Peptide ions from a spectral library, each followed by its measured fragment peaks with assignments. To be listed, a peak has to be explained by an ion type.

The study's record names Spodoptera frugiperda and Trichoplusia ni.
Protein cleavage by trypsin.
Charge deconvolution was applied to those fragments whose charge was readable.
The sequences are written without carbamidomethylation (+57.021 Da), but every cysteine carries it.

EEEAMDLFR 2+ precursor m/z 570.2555
#1 <120.081, 438> <imm F>
#2 <158.092, 113> <y1-NH3+>
#3 <175.119, 719> <y1+>
#4 <201.087, 221> <internal EA>
#5 <201.123, 125> <internal DL-CO>
#6 <229.118, 114> <internal DL>
#7 <231.097, 528> <a2+>
#8 <241.082, 999> <b2-H2O+>
#9 <247.075, 93> <internal MD>
#10 <259.092, 391> <b2+>
#11 <305.161, 243> <y2-NH3+>
#12 <318.112, 133> <internal AMD>
#13 <322.187, 353> <y2+>
#14 <370.124, 441> <b3-H2O+>
#15 <435.271, 935> <y3+>
#16 <441.162, 156> <b4-H2O+>
#17 <550.299, 914> <y4+>
#18 <681.338, 808> <y5+>
#19 <752.374, 802> <y6+>
#20 <863.407, 228> <y7-H2O+>
#21 <881.418, 539> <y7+>
Estimated confidence: 0.99